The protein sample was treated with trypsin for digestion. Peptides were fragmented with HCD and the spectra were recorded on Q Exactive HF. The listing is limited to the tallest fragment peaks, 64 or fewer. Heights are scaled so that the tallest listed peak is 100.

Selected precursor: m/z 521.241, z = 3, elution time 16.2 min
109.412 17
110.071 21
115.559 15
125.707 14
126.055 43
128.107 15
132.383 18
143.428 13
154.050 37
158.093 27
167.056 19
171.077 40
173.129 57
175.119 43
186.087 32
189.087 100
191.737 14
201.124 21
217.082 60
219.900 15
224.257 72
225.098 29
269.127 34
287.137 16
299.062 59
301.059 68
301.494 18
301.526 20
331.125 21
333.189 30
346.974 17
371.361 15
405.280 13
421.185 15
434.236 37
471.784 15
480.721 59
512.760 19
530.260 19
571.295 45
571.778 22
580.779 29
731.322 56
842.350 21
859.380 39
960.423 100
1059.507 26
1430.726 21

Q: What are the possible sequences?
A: SENATVTQC(+57.02)HTGTR (confidence 0.99)

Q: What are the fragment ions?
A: {"110.07": "imm H", "158.09": "y1-NH3", "173.13": "internal-TV-CO", "175.12": "y1", "186.09": "internal-NA", "189.09": "a2", "201.12": "internal-TV", "217.08": "b2", "269.13": "internal-NAT-H2O", "287.14": "internal-NAT", "331.13": "b3", "333.19": "y3", "434.24": "y4", "480.72": "y8++", "530.26": "y9++", "571.30": "y5", "571.78": "y10-H2O++", "580.78": "y10++", "731.32": "y6", "842.35": "y7-NH3", "859.38": "y7", "960.42": "y8", "1059.51": "y9"}

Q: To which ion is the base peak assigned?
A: It is y8 at m/z 960.423: the last 8 residues (TQCHTGTR), charge 1+.